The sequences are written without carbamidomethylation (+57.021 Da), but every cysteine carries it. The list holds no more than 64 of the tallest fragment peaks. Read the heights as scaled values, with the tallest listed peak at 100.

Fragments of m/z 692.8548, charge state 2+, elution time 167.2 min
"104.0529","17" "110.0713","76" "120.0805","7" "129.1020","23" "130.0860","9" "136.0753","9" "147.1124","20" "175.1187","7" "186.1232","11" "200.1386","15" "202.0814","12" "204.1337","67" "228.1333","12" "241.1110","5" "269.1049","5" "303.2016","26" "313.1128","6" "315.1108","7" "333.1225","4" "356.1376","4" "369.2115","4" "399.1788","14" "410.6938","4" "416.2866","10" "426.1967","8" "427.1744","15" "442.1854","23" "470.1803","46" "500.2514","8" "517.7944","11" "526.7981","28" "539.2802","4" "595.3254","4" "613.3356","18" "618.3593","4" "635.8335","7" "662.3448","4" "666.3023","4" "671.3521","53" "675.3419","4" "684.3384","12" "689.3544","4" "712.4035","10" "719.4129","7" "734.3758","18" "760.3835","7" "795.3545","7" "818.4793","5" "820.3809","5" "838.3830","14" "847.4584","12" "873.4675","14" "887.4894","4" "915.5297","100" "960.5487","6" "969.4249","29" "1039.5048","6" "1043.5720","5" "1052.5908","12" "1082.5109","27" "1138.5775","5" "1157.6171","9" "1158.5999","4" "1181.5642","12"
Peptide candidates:
#1 [+43.0058]-ASMHPVTAMLVGK | confident
Molecular formula: C59H101N17O17S2
Monoisotopic mass: 1383.7003 Da
Mass error: -3.8 ppm
Intensity explained: 70%
Protein match: Leukotriene A-4 hydrolase (LTA4H, P09960)
Location: 594-606
Protein's organism: Homo sapiens
Observed mass: 1383.695 Da
Ion assignments: 104.0529 -> imm. M; 110.0713 -> imm. H; 129.1020 -> y1-18; 130.0860 -> y1-17; 147.1124 -> y1; 186.1232 -> y2-18; 202.0814 -> b2; 204.1337 -> y2; 241.1110 -> int MH-28; 269.1049 -> int MH; 303.2016 -> y3; 315.1108 -> b3-18; 333.1225 -> b3; 356.1376 -> int SMH; 369.2115 -> int PVTA; 410.6938 -> b8-18^2+; 416.2866 -> y4; 442.1854 -> a4; 470.1803 -> b4; 500.2514 -> int PVTAM; 517.7944 -> y10-18^2+; 526.7981 -> y10^2+; 613.3356 -> int PVTAML; 618.3593 -> y6; 635.8335 -> y12^2+; 666.3023 -> b6; 684.3384 -> parent-17^2+; 719.4129 -> y7; 818.4793 -> y8; 820.3809 -> b8-18; 838.3830 -> b8; 915.5297 -> y9; 969.4249 -> b9; 1052.5908 -> y10; 1082.5109 -> b10

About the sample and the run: This one is from Homo sapiens. Recorded for this sample: material: cell line; strain: 59M. Digestion: trypsin. The technique used to fragment the peptides was HCD.